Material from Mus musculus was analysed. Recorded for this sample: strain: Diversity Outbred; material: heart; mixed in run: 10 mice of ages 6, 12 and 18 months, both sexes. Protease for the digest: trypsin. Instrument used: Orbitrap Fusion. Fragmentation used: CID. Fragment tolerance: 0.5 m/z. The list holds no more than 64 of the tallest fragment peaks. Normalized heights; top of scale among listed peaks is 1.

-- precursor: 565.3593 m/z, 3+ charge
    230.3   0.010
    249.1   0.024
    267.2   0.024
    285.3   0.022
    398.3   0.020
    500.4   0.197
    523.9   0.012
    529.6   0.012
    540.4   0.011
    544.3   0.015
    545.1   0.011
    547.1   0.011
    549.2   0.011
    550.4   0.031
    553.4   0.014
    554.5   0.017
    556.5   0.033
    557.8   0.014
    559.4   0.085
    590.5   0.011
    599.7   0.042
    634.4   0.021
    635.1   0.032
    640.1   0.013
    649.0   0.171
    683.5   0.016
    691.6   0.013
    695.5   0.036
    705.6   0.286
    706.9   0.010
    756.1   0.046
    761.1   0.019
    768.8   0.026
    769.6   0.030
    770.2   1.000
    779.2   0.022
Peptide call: [TMT6plex]-VVTLK[TMT6plex]PTVLEH (prob. 99%)
Chemical formula: C73[13C]8H138N16[15N]2O20
Explained intensity: 80%
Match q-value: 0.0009
Source protein: Titin (Ttn, A2ASS6)
Organism: Mus musculus
Specificity: one end was not made by the enzyme
Interpreted peaks: 770.2 is b10++; 705.6 is b9++; 500.4 is b5++; 649.0 is b8++; 559.4 is parent-H2O+++; 599.7 is b7++; 695.5 is y6+; 267.2 is y2-H2O+; 285.3 is y2+; 634.4 is y9++